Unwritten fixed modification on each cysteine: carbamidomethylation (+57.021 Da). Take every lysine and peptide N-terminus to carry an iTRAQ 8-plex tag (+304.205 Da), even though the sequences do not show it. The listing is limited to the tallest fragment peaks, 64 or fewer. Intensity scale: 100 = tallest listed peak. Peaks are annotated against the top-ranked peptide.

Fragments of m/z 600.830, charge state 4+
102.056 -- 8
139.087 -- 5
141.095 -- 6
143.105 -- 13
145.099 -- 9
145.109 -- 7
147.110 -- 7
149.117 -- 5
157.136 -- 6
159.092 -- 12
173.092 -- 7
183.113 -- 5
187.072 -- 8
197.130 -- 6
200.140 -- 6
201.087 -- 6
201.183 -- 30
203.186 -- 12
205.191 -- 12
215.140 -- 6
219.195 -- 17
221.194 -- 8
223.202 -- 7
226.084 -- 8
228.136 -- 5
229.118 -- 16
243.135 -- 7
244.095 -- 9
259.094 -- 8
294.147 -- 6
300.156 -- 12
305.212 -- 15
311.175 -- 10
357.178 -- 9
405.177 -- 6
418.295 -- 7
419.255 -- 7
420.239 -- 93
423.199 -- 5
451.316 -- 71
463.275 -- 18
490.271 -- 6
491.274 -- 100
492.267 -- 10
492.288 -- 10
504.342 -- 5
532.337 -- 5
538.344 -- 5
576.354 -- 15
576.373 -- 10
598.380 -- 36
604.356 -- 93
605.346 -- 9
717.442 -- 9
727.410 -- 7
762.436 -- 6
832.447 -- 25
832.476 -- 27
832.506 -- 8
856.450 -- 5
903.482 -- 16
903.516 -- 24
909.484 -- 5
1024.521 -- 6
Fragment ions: 102.056 is Imm-E; 173.092 is int TA; 187.072 is int DA; 200.140 is int NL-CO; 201.087 is int AE; 215.140 is int LT; 228.136 is int NL; 229.118 is int LD; 259.094 is int EE; 300.156 is int LDA; 305.212 is cleaved tag; 357.178 is int LEN; 420.239 is b1; 451.316 is y1; 463.275 is a2; 491.274 is b2; 576.373 is a3; 598.380 is y2; 604.356 is b3; 717.442 is b4; 832.476 is b5; 903.516 is b6; 909.484 is y5-H2O
Putative peptide: DAILDALENLTAEEFK [almost certain]
Modified residues: only the fixed ones | Chemical formula: C93[13C]14H174N24[15N]2O35 | Matched intensity: 61% | Bond coverage: 8 of 15 | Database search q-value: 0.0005 | Source protein: PYD and CARD domain containing (PYCARD, A0ABI7YZT8) | Organism: Felis catus | Residues the ladder does not order: L7-E14

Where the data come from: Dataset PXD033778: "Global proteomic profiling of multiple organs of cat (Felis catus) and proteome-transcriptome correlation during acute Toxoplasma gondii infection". The sample was taken from Felis catus. Sample conditions: time: 7 days post-infection. enzyme=trypsin. Spectrometer: TripleTOF 5600.